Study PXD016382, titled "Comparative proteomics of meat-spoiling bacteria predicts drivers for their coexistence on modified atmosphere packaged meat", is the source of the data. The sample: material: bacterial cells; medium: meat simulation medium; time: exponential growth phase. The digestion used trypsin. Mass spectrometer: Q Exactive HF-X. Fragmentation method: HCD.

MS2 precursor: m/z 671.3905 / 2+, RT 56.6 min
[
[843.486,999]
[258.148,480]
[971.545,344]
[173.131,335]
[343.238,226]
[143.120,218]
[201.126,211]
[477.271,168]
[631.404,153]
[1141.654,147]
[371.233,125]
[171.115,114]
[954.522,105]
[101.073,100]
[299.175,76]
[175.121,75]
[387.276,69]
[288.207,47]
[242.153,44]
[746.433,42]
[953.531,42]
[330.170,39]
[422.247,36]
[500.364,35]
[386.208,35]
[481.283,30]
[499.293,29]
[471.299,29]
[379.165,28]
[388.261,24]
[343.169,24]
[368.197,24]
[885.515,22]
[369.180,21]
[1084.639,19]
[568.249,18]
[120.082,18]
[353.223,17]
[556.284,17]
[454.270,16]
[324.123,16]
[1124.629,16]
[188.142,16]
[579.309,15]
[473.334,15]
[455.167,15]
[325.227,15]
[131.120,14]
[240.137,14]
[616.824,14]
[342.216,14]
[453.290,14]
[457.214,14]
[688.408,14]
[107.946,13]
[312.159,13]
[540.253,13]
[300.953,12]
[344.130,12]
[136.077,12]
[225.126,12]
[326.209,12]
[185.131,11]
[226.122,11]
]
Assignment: SLGIQPDMIVLR (99%)
Monoisotopic mass: 1340.7486 Da | Error: +13.3 ppm | Bonds covered: 10 of 11 | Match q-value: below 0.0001 | Order taken from the database: S1-L2
Annotation:
[
[843.486,999] (y7)
[258.148,480] (b3)
[971.545,344] (y8)
[173.131,335] (a2)
[343.238,226] (a4)
[143.120,218] (int. LG-CO)
[201.126,211] (b2)
[477.271,168] (y8-H2O++)
[631.404,153] (y5)
[1141.654,147] (y10)
[371.233,125] (b4)
[171.115,114] (int. LG)
[954.522,105] (y8-NH3)
[101.073,100] (Imm-Q)
[299.175,76] (int. GIQ)
[175.121,75] (y1)
[387.276,69] (y3)
[288.207,47] (y2)
[242.153,44] (int. IQ)
[746.433,42] (y6)
[953.531,42] (y8-H2O)
[330.170,39] (?)
[422.247,36] (y7++)
[500.364,35] (y4)
[386.208,35] (?)
[481.283,30] (b5-H2O)
[499.293,29] (b5)
[471.299,29] (a5)
[379.165,28] (?)
[388.261,24] (?)
[343.169,24] (?)
[368.197,24] (?)
[885.515,22] (?)
[369.180,21] (?)
[1084.639,19] (y9)
[568.249,18] (?)
[120.082,18] (?)
[353.223,17] (b4-H2O)
[556.284,17] (int. PDMIV)
[454.270,16] (?)
[324.123,16] (?)
[1124.629,16] (y10-NH3)
[188.142,16] (?)
[579.309,15] (?)
[473.334,15] (?)
[455.167,15] (?)
[325.227,15] (?)
[131.120,14] (?)
[240.137,14] (b3-H2O)
[616.824,14] (?)
[342.216,14] (?)
[453.290,14] (?)
[457.214,14] (int. PDMI)
[688.408,14] (?)
[107.946,13] (?)
[312.159,13] (?)
[540.253,13] (?)
[300.953,12] (?)
[344.130,12] (int. PDM)
[136.077,12] (?)
[225.126,12] (?)
[326.209,12] (?)
[185.131,11] (?)
[226.122,11] (int. QP)
]